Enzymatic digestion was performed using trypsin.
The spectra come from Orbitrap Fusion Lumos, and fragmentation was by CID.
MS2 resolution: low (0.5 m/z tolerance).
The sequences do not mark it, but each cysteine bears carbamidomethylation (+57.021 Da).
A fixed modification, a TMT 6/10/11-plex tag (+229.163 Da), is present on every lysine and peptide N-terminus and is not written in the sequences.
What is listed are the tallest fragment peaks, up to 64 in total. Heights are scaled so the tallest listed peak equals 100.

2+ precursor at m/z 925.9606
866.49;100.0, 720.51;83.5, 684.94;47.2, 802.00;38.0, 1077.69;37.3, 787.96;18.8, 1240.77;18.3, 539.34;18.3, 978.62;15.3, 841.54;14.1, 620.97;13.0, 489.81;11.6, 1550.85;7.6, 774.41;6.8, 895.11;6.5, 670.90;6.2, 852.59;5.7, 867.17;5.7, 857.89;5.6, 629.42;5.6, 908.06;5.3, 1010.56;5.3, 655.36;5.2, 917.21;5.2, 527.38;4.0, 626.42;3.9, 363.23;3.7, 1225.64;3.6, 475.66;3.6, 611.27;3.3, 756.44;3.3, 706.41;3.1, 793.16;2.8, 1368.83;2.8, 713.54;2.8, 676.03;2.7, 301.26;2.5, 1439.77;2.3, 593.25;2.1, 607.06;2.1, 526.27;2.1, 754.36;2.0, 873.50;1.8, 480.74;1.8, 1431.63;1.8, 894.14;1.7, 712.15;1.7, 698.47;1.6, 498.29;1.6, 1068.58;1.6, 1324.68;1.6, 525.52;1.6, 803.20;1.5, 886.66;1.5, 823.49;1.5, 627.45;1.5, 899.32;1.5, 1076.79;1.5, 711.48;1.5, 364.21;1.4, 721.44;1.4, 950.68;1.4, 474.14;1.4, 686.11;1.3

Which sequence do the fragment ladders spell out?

Precursor: m/z 925.9606; charge: 2+; neutral mass: 1849.907 Da.

y ladder (C-terminus first), start = water + proton (19.018):
y? 611.27: +592.25 = a gap, left open
y? 774.41: +163.14 = Y
y? 1010.56: +236.15 = a gap, perhaps H + V
y? 1225.64: +215.08 = a gap, perhaps N + T, or Q + S
y? 1550.85: +325.21 = a gap, left open
From the final y ion to the full peptide (MH+): 300.06 = A with the terminal +229.16

b-ion ladder, read starting at the N-terminus, from a single proton (1.007):
b1 301.26: +300.25 = A with the terminal +229.16
b3 527.38: +226.12 = a gap, perhaps E + P, or L/I + L/I
b4 626.42: +99.04 = V
b5 713.54: +87.12 = S
b6 841.54: +128.00 = Q
b7 978.62: +137.08 = H
b8 1077.69: +99.07 = V
b9 1240.77: +163.08 = Y
b10 1368.83: +128.06 = Q
b11 1439.77: +70.94 = A
Delta (MH+ - H2O - last b): 393.13 = a gap, left open

These singly charged ions give only part of the sequence: A<226.12>VSQHVYQA<393.13>.

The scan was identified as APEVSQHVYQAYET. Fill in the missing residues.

The gap of 226.12 is PE, calculated 226.095.
The gap of 393.13 is YET, calculated 393.154.
Calculated mass 1849.905 Da; observed 1849.907 Da.

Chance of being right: 99%
Assigned peaks: y5+ = 611.27 | y6+ +Y = 774.41 | y8+ +HV = 1010.56 | y10+ +SQ = 1225.64 | y13+ +PEV = 1550.85 | b1+ +A = 301.26 | b3+ +PE = 527.38 | b4+ +V = 626.42 | b5+ +S = 713.54 | b6+ +Q = 841.54 | b7+ +H = 978.62 | b7++ = 489.81 | b8+ +V = 1077.69 | b8++ = 539.34 | b9+ +Y = 1240.77 | b9++ = 620.97 | b10+ +Q = 1368.83 | b10++ = 684.94 | b11+ +A = 1439.77 | b11++ = 720.51 | b12++ +Y = 802.00 | b13++ +E = 866.49 | y5-H2O+ = 593.25 | y6-H2O+ = 756.44 | b6-H2O+ = 823.49 | prec-H2O++ = 917.21 | b4+ iso1 = 627.45